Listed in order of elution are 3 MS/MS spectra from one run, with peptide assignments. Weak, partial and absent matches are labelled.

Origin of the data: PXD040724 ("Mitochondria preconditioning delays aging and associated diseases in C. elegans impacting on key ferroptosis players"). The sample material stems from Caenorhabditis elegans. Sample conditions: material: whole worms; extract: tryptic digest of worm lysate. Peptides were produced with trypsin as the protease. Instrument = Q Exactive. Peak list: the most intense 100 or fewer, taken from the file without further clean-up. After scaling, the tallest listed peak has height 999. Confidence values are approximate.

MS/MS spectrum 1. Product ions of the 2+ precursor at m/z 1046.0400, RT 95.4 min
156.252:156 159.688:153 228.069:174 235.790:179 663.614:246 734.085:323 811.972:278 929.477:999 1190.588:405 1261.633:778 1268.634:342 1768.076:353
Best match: LNSNITSVAGGFPSGQYHLK as its M+1 isotope
Est. probability: 55%
Other candidates: something unlisted 45%
Identified fragments:
929.477,y8
1190.588,y11
1261.633,y12

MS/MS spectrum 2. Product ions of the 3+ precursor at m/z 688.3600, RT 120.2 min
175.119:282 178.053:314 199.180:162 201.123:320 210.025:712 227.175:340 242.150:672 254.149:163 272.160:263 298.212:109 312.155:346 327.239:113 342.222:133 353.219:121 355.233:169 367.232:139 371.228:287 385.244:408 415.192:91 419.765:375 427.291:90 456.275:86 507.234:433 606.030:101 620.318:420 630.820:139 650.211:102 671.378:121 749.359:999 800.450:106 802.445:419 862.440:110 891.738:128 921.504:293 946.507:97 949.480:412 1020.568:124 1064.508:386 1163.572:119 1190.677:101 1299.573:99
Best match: AKFELNVPVDSIELC[+57.0215]ATR as its M+1 isotope
Est. probability: 99%
Matched intensity: 39% | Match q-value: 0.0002 | Source protein: Apple domain-containing protein (srap-1, G5ECB4)
Identified fragments:
175.119,y1
507.234,y4
620.318,y5
749.359,y6
862.440,y7
949.480,y8
1064.508,y9
1163.572,y10
630.820,y11²⁺
802.445,b7
312.155,int PVD

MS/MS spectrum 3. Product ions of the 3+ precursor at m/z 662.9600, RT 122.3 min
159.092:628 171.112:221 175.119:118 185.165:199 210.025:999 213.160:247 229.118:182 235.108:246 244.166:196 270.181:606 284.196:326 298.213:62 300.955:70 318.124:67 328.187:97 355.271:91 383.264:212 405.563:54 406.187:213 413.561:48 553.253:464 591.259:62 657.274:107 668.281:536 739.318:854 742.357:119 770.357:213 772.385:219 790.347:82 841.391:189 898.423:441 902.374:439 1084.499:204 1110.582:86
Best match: NSNHFGIAGWYADFAC[+57.0215]R as its M+1 isotope
Est. probability: 99%
Matched intensity: 56% | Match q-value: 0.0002 | Source protein: Malate dehydrogenase (CELE_F36A2.3, G5EDM5)
Identified fragments:
175.119,y1
406.187,y3
553.253,y4
668.281,y5
739.318,y6
902.374,y7
657.274,b6
770.357,b7
841.391,b8
898.423,b9
1084.499,b10
318.124,y2-NH3
171.112,int GI
235.108,int YA
159.092,imm W